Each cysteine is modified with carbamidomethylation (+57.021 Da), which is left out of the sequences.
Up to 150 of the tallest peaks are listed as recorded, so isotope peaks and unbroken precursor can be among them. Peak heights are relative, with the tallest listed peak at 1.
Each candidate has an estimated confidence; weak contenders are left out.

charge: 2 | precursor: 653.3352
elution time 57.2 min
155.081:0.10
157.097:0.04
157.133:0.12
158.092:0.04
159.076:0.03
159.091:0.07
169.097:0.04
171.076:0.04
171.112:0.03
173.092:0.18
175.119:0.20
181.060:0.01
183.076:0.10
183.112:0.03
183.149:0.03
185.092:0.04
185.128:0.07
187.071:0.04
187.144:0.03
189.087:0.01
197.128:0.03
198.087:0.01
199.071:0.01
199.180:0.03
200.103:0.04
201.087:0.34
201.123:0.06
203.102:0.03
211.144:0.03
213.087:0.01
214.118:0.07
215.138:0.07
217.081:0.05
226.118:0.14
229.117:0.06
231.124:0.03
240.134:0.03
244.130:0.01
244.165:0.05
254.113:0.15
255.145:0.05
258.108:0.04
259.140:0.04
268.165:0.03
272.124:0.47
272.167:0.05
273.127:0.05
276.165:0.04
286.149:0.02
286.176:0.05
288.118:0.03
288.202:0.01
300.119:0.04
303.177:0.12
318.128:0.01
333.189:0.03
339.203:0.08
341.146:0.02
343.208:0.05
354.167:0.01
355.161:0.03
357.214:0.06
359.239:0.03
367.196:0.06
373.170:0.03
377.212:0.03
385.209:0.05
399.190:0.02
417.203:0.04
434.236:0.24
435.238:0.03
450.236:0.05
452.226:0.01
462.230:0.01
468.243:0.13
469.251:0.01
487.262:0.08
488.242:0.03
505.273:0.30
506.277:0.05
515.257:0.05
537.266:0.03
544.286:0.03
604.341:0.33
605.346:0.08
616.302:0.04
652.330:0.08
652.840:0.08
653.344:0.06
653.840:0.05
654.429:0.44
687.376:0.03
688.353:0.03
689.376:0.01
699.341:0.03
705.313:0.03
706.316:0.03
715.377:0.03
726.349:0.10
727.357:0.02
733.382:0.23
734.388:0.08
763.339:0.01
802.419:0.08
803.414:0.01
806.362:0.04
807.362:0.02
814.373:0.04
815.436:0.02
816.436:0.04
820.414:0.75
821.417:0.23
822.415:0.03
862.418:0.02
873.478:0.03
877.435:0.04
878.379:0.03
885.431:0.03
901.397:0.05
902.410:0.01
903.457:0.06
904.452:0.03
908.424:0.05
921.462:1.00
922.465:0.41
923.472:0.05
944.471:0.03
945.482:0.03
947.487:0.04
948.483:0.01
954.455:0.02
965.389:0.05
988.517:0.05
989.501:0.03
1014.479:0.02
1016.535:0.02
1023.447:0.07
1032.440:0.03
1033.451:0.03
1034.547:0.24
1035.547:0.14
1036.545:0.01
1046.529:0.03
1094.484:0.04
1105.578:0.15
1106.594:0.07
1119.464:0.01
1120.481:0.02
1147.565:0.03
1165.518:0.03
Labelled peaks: 175.119 is y(1), 276.165 is y(2), 377.212 is y(3), 434.236 is y(4), 505.273 is y(5), 604.341 is y(6), 733.382 is y(7), 367.196 is y(7)^2, 820.414 is y(8), 921.462 is y(9), 1034.547 is y(10), 1105.578 is y(11), 201.087 is b(2), 272.124 is b(3), 385.209 is b(4), 158.092 is y(1)-17, 259.140 is y(2)-17, 487.262 is y(5)-18, 488.242 is y(5)-17, 715.377 is y(7)-18, 903.457 is y(9)-18, 452.226 is y(9)-18^2, 1016.535 is y(10)-18, 544.286 is y(11)-18^2, 183.076 is b(2)-18, 254.113 is b(3)-18, 468.243 is b(5)-18, 173.092 is a(2), 244.130 is a(3), 357.214 is a(4), 157.133 is int. AL-28, 159.076 is int. GT, 171.076 is int. TS-18, 171.112 is int. VA, 185.092 is int. TT-18, 185.128 is int. AL, 187.144 is int. LT-28, 189.087 is int. TS, 197.128 is int. LT-18, 199.071 is int. SE-18, 201.123 is int. EV-28, 203.102 is int. TT, 215.138 is int. LT, 217.081 is int. SE, 229.117 is int. EV, 268.165 is int. ALT-18, 286.176 is int. ALT, 300.119 is int. TSE-18, 318.128 is int. TSE, 273.127 is b(3)+i, 435.238 is y(4)+i, 469.251 is b(5)-18+i, 506.277 is y(5)+i, 605.346 is y(6)+i, 734.388 is y(7)+i, 821.417 is y(8)+i, 822.415 is y(8)+2i, 904.452 is y(9)-18+i, 922.465 is y(9)+i, 923.472 is y(9)+2i, 1035.547 is y(10)+i, 1036.545 is y(10)+2i
Leading candidate: EAALTSEVAGTTR - 99%
Molecular formula: C53H92N16O22 | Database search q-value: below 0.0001 | Protein: tRNA modification GTPase MnmE (mnmE, Q5LLM7) | Organism: Ruegeria pomeroyi | Neutral mass: 1304.656 Da
Likely co-fragmented peptide: AAAADGYNSPGWK [z=2] - 214.118 is b(3), 333.189 is y(2), 908.424 is y(8), 1023.447 is y(9), 1094.484 is y(10), 1165.518 is y(11)

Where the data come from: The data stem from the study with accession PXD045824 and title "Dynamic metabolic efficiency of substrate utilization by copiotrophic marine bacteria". Species in the dataset: Alteromonas macleodii and Ruegeria pomeroyi DSS-3. Recorded for this sample: strain: DSS-3; material: cells; medium: acetate. Digestion enzyme: trypsin. Instrument: Orbitrap Fusion.